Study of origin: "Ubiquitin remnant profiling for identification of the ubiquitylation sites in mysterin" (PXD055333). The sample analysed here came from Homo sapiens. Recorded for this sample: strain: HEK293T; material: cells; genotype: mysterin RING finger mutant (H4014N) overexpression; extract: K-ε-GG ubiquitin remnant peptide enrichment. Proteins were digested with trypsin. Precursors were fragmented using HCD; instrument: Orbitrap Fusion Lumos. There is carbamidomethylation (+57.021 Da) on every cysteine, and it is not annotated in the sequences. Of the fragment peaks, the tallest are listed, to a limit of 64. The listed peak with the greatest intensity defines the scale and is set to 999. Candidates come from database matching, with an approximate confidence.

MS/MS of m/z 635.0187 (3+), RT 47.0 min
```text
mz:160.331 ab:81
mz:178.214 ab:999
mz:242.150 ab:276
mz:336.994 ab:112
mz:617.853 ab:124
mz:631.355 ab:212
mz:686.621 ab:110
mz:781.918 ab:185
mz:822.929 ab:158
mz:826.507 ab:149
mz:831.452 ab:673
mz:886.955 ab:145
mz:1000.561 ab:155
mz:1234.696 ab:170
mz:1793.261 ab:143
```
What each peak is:
| m/z | ion |
|---|---|
| 826.507 | y7 |
| 1000.561 | y9 |
| 1234.696 | y11 |
| 617.853 | y11(2+) |
| 781.918 | y14(2+) |
| 831.452 | y15(2+) |
| 242.150 | b2 |
| 822.929 | y15-NH3(2+) |
| 886.955 | y16-NH3(2+) |
Assignment: LQVEQAPHSSPGAK(gg)LVK
Confidence: 80%
Alternative assignments: LQVEQAPHSSPGAKLVK(gg) (confidence 10%)
Neutral mass: 1902.034 Da